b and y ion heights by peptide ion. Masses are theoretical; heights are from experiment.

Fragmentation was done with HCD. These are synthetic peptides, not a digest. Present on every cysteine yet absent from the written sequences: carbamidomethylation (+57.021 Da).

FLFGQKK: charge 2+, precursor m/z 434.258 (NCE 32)
	607.356 : 100 <y5+>
	460.288 : 35 <y4+>
	261.160 : 24 <b2+>
	720.440 : 20 <y6+>
	275.208 : 20 <y2+>
	147.113 : 16 <y1+>
	304.182 : 11 <y5++>
	360.724 : 8 <y6++>
	403.266 : 5 <y3+>

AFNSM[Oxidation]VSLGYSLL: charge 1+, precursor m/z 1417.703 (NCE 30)
	567.223 : 100 <b5+>
	420.188 : 59 <b4+>
	666.292 : 46 <b6+>
	333.156 : 41 <b3+>
	219.113 : 35 <b2+>
	753.324 : 30 <b7+>

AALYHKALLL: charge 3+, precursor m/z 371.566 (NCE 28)
	132.102 : 100 <y1+>
	694.461 : 35 <y6+>
	143.081 : 35 <b2+>
	245.186 : 31 <y2+>
	429.266 : 26 <y7++>
	684.383 : 25 <b6+>
	347.734 : 23 <y6++>
	521.326 : 18 <y9++>
	857.524 : 16 <y7+>
	868.504 : 14 <b8+>
	557.402 : 13 <y5+>
	755.420 : 13 <b7+>
	485.808 : 11 <y8++>
	256.166 : 10 <b3+>

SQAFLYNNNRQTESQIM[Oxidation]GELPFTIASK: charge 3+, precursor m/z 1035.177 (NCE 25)
	763.435 : 100 <y7+>
	1209.618 : 85 <y11+>
	1062.583 : 69 <y10+>
	287.135 : 67 <b3+>
	216.098 : 66 <b2+>
	1279.121 : 60 <y22++>
	1336.639 : 57 <b11+>
	305.182 : 44 <y3+>
	876.519 : 41 <y8+>
	948.475 : 38 <y17++>
	434.203 : 33 <b4+>
	947.956 : 31 <b16++>
	1197.589 : 30 <y21++>
	1335.663 : 29 <y23++>
	1322.702 : 28 <y12+>
	547.287 : 27 <b5+>
	891.414 : 27 <b15++>
	661.855 : 19 <y12++>
	234.145 : 19 <y2+>
	519.314 : 19 <y5+>
	1409.197 : 17 <y24++>
	783.868 : 16 <b13++>
	827.384 : 16 <b14++>
	1566.729 : 16 <b13+>
	418.266 : 15 <y4+>
	1005.562 : 13 <y9+>
	1140.568 : 13 <y20++>
	1444.716 : 12 <y25++>
	1021.473 : 11 <b17++>
	1026.525 : 11 <y18++>
	1208.581 : 11 <b10+>
	710.351 : 10 <b6+>
	1114.505 : 10 <b19++>
	1171.047 : 10 <b20++>
	605.313 : 9 <y11++>
	1437.687 : 9 <b12+>
	1537.793 : 7 <y14+>
	1781.820 : 4 <b15+>
	725.884 : 4 <y13++>
	719.347 : 4 <b12++>
	1653.762 : 4 <b14+>
	769.400 : 3 <y14++>
	147.113 : 2 <y1+>

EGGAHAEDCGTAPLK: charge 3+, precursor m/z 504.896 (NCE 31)
	357.250 : 100 <y3+>
	586.356 : 61 <y6+>
	428.287 : 47 <y4+>
	147.113 : 39 <y1+>
	529.334 : 23 <y5+>
	260.197 : 18 <y2+>
	692.320 : 17 <y14++>
	244.093 : 10 <b3+>
	663.809 : 9 <y13++>
	373.697 : 9 <y7++>
	767.295 : 8 <b8+>
	384.151 : 5 <b8++>
	861.413 : 4 <y8+>

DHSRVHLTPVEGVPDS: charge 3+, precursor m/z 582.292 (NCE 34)
	318.130 : 100 <y3+>
	664.839 : 45 <b12++>
	473.746 : 37 <b8++>
	253.093 : 20 <b2+>
	106.050 : 19 <y1+>
	946.485 : 18 <b8+>
	571.807 : 14 <b10++>
	636.328 : 14 <b11++>
	845.438 : 12 <b7+>
	522.273 : 11 <b9++>
	423.222 : 7 <b7++>
	221.077 : 7 <y2+>
	366.680 : 6 <b6++>
	714.373 : 5 <b13++>
	595.295 : 3 <b5+>
	496.226 : 2 <b4+>

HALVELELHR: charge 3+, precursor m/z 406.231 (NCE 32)
	425.262 : 100 <y3+>
	554.305 : 94 <y4+>
	550.298 : 93 <b5+>
	175.119 : 85 <y1+>
	421.256 : 77 <b4+>
	322.187 : 60 <b3+>
	312.178 : 60 <y2+>
	209.103 : 58 <b2+>
	667.389 : 37 <y5+>
	663.382 : 21 <b6+>
	796.431 : 18 <y6+>
	213.135 : 14 <y3++>
	156.593 : 11 <y2++>
	334.198 : 10 <y5++>
	792.425 : 9 <b7+>
	448.253 : 7 <y7++>
	895.500 : 6 <y7+>
	540.314 : 5 <y9++>
	277.656 : 5 <y4++>
	275.653 : 3 <b5++>